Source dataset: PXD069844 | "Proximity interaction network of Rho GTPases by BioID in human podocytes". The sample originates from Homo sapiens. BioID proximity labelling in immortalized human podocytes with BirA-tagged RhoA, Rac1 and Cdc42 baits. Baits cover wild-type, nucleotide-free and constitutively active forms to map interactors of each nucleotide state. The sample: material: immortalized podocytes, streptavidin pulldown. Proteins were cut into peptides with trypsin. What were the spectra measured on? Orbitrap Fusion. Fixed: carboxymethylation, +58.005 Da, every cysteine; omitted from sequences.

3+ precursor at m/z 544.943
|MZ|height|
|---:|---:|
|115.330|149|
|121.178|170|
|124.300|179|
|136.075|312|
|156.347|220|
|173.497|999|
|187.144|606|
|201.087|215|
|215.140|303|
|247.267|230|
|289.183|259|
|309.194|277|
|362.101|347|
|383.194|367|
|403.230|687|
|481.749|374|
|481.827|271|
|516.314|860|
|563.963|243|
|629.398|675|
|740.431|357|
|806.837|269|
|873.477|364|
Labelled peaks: 289.183 (y3 +AAK), 403.230 (y4 +N), 516.314 (y5 +I), 629.398 (y6 +L), 873.477 (y8 +DE), 215.140 (b2 +TI), 740.431 (y7-18), 187.144 (a2), 201.087 (int(AE)), 362.101 (int(AEC))
Plausible peptides:
#1 TIAECLADELINAAK | very likely
PTMs: only the fixed ones
Elemental formula: C69H117N17O26S
Share of listed intensity explained: 54%
Cleavages seen: 6 of 14
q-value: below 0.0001
Source protein: Small ribosomal subunit protein uS7 (RPS5, P46782)
Order not fixed by the main ion series: T1-I2, A3-A7, D8-E9, A13-K15